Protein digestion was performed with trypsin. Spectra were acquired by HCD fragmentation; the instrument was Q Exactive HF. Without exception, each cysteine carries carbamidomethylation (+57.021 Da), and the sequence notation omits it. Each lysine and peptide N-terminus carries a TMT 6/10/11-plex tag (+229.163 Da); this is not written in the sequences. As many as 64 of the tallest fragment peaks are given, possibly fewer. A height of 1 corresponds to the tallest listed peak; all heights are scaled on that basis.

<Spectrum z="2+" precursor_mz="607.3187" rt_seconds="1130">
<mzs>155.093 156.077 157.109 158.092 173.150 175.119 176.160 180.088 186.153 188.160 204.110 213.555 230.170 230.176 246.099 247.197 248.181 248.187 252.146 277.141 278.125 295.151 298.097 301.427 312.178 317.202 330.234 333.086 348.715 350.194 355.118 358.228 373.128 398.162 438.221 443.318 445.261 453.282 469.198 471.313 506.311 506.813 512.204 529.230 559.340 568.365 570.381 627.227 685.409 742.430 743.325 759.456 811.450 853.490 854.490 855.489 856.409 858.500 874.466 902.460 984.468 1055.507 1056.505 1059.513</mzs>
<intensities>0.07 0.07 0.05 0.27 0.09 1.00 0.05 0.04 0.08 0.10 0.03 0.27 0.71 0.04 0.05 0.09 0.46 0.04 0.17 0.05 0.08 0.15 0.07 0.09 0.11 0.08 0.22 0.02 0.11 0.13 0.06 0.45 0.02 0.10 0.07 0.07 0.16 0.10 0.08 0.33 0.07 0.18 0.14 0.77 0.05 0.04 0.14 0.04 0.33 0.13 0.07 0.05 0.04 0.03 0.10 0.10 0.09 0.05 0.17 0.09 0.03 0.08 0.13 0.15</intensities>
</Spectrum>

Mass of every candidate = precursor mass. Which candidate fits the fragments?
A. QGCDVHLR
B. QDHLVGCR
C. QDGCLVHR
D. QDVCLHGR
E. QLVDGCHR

Answer E: QLVDGCHR.

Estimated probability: 99%
Annotation: 157.109 (y1-18) | 158.092 (y1-17) | 175.119 (y1) | 230.170 (cleaved tag) | 295.151 (y2-17) | 298.097 (int. CH) | 312.178 (y2) | 330.234 (a1) | 333.086 (int. DGC) | 355.118 (int. GCH) | 358.228 (b1) | 443.318 (a2) | 471.313 (b2) | 512.204 (y4-17) | 529.230 (y4) | 570.381 (b3) | 627.227 (y5-17) | 685.409 (b4) | 742.430 (b5) | 743.325 (y6) | 856.409 (y7) | 874.466 (a6) | 902.460 (b6)